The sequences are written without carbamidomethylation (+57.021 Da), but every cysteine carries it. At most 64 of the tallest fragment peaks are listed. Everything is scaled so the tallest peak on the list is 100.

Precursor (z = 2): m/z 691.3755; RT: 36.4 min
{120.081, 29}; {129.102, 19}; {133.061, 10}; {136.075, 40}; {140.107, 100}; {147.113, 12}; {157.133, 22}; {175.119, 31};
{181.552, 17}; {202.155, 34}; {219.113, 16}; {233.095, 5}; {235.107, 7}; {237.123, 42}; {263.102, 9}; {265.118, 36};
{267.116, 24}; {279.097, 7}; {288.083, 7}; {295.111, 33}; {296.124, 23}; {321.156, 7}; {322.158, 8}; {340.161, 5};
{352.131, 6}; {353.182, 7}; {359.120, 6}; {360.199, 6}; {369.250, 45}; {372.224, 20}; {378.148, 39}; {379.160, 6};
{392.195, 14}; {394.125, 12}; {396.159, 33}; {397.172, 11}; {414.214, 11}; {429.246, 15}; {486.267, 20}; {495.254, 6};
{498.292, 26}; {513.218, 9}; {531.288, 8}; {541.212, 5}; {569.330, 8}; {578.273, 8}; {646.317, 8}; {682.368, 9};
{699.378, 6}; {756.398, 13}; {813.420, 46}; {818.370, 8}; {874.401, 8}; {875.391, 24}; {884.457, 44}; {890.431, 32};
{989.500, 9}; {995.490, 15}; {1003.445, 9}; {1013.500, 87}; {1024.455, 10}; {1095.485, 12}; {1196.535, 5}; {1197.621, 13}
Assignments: {"y1": 147.113, "y4": 372.224, "y5": 429.246, "y6": 486.267, "y9": 699.378, "y10": 756.398, "y11": 813.420, "y12": 884.457, "y13": 1013.500, "y14": 1197.621, "b2": 369.250, "b3": 498.292, "b4": 569.330, "y1-18": 129.102, "y13-18": 995.490, "a1": 157.133, "precursor-18^2": 682.368}
Best match: K(prop)K(prop)EAGGGGVGGPGAK, high
PTMs: propionylation on K1 and propionylation on K2
Precursor mass error: +0.2 ppm
Share of listed intensity explained: 35%
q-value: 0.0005
Source protein: SERPINE1 mRNA-binding protein 1 (SERBP1, Q8NC51)
Taxon: Homo sapiens
Order taken from the database: G7-V9, P12-A14

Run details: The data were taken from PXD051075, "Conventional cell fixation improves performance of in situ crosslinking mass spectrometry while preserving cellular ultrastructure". Organisms in this study: Escherichia coli and Homo sapiens. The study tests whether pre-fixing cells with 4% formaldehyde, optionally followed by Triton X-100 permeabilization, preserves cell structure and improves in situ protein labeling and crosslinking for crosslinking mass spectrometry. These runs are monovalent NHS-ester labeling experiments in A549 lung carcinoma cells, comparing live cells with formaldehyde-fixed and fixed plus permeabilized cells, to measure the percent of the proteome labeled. The sample was digested using trypsin. Fragmentation by HCD; spectra measured on Orbitrap Eclipse.